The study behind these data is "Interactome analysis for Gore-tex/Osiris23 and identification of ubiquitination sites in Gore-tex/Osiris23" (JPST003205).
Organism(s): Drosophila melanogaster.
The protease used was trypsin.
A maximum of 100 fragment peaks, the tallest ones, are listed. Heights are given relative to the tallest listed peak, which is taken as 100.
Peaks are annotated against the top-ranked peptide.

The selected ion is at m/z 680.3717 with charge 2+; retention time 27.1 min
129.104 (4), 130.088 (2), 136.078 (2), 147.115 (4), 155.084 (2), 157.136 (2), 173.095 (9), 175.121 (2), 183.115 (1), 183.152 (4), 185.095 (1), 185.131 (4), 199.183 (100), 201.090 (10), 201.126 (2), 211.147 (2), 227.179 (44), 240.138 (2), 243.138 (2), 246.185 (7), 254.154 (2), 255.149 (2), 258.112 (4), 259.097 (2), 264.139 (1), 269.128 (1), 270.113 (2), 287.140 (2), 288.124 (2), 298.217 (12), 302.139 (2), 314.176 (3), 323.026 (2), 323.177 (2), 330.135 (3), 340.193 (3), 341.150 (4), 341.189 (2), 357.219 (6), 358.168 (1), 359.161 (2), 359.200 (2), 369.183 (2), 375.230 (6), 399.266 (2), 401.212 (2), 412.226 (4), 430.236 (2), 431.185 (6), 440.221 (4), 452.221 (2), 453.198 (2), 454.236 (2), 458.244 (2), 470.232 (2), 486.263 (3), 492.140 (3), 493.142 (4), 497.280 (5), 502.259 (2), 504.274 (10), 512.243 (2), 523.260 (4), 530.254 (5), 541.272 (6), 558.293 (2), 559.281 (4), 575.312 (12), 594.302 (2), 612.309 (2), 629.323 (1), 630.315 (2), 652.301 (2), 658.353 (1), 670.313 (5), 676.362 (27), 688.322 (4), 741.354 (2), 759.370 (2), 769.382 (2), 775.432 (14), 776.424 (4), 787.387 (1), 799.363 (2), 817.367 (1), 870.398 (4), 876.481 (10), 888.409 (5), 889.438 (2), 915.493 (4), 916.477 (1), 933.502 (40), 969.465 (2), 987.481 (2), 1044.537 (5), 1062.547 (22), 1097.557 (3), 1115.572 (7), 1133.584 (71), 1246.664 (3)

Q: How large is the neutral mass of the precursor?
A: (m/z − 1.00728) × 2 = 1358.729 Da.

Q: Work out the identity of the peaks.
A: 147.12 [y1] | 246.19 [y2] | 375.23 [y3] | 504.27 [y4] | 575.31 [y5] | 676.36 [y6] | 775.43 [y7] | 876.48 [y8] | 933.50 [y9] | 1062.55 [y10] | 1133.58 [y11] | 1246.66 [y12] | 227.18 [b2] | 298.22 [b3] | 129.10 [y1-H2O] | 130.09 [y1-NH3] | 357.22 [y3-H2O] | 486.26 [y4-H2O] | 658.35 [y6-H2O] | 915.49 [y9-H2O] | 916.48 [y9-NH3] | 1044.54 [y10-H2O] | 523.26 [y10-NH3++] | 1115.57 [y11-H2O] | 558.29 [y11-H2O++] | 199.18 [a2] | 155.08 [internal-TA-H2O] | 157.14 [internal-IA-CO] | 173.10 [internal-TA] | 183.12 [internal-TV-H2O] | 185.13 [internal-IA] | 201.09 [internal-AE] | 201.13 [internal-TV] | 258.11 [internal-AEG] | 259.10 [internal-EE] | 270.11 [internal-EGT-H2O] | 288.12 [internal-EGT] | 302.14 [internal-TAE] | 314.18 [internal-IAE] | 330.14 [internal-AEE] | 358.17 [internal-EEV] | 359.16 [internal-AEGT] | 359.20 [internal-GTVT] | 401.21 [internal-VTAE] | 431.19 [internal-TAEE]

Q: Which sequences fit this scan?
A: LIAEGTVTAEEVK
Chance of being right: 99%